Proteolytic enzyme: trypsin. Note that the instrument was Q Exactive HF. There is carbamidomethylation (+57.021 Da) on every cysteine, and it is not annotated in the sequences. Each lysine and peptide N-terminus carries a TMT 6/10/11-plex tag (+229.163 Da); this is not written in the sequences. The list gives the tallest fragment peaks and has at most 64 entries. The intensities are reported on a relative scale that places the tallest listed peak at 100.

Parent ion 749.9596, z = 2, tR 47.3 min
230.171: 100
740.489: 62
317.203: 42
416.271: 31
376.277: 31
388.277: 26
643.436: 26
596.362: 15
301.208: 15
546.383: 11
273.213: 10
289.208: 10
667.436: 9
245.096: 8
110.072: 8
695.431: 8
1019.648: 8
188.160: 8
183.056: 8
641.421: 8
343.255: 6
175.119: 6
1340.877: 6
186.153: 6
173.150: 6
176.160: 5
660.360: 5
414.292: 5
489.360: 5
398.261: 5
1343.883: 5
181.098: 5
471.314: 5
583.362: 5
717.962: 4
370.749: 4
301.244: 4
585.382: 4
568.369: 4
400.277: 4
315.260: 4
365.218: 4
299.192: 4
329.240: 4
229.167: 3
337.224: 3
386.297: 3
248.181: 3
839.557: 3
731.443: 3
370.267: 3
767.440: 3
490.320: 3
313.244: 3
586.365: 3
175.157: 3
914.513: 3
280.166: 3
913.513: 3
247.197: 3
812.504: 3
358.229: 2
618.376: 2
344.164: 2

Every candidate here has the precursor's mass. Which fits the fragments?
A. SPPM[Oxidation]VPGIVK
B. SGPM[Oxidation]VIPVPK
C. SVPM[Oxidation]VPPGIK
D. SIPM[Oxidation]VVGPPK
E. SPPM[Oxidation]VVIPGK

C (SVPM[Oxidation]VPPGIK). Matched b and y ion counts: 2 for A, 2 for B, 10 for C, 2 for D and 3 for E.

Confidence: confident, 99%
Fragment matches: 230.171 [intact tag]; 245.096 [internal PM[Oxidation]]; 289.208 [a1]; 317.203 [b1]; 344.164 [internal VPM[Oxidation]]; 365.218 [internal PPGI]; 370.749 [y5²⁺]; 376.277 [y1]; 388.277 [a2]; 398.261 [b2-H2O]; 416.271 [b2]; 489.360 [y2]; 546.383 [y3]; 596.362 [b4-CH4SO]; 643.436 [y4]; 660.360 [b4]; 695.431 [b5-CH4SO]; 717.962 [parent-CH4SO²⁺]; 740.489 [y5]; 839.557 [y6]; 1019.648 [y8-CH4SO]